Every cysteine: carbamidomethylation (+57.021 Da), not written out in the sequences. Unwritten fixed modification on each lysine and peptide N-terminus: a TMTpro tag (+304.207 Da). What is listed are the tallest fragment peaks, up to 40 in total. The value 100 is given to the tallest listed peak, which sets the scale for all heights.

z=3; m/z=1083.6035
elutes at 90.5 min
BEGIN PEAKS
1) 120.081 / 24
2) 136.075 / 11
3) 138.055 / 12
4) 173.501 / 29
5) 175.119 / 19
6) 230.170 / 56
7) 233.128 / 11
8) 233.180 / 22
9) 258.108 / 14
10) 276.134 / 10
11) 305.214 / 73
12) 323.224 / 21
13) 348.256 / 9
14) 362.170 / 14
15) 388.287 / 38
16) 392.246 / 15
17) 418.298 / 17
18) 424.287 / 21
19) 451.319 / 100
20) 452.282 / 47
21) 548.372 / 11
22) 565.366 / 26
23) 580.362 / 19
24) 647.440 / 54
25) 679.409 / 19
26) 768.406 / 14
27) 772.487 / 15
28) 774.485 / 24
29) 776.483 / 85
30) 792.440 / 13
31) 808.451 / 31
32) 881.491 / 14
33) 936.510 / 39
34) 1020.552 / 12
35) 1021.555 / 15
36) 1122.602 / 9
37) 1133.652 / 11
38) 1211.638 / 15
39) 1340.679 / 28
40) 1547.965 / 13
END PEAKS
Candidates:
1. FLNEQFQEPYTPELKPVEK [99%]
Molecular formula: C133[13C]21H237N27[15N]6O42
Precursor mass error: -2.0 ppm
Intensity explained: 61%
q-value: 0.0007
Source protein: Activating signal cointegrator 1 complex subunit 3 (Ascc3, F1LPQ2)
Residues: 199-217
Organism: Rattus norvegicus
Observed mass: 3247.789 Da
Residues the ladder does not order: F6-Q7, P9-T11, P12-K15, P16-V17
Labelled peaks: 120.081 [immonium F] | 136.075 [immonium Y] | 258.108 [int EQ] | 276.134 [int QF] | 305.214 [cleaved tag] | 362.170 [int PYT] | 424.287 [a1] | 451.319 [y1] | 452.282 [b1] | 565.366 [b2] | 580.362 [y2] | 679.409 [b3] | 772.487 [int PELK] | 774.485 [y8^2] | 776.483 [y4] | 808.451 [b4] | 936.510 [b5] | 1211.638 [b7] | 1340.679 [b8] | 1547.965 [y8]

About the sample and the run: Organism(s): Rattus norvegicus. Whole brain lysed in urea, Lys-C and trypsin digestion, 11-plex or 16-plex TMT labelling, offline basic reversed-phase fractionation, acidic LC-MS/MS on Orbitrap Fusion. The sample: material: whole brain. Peptides were produced with trypsin as the protease. The peptide ions were fragmented by HCD; the mass spectrometer was Orbitrap Fusion.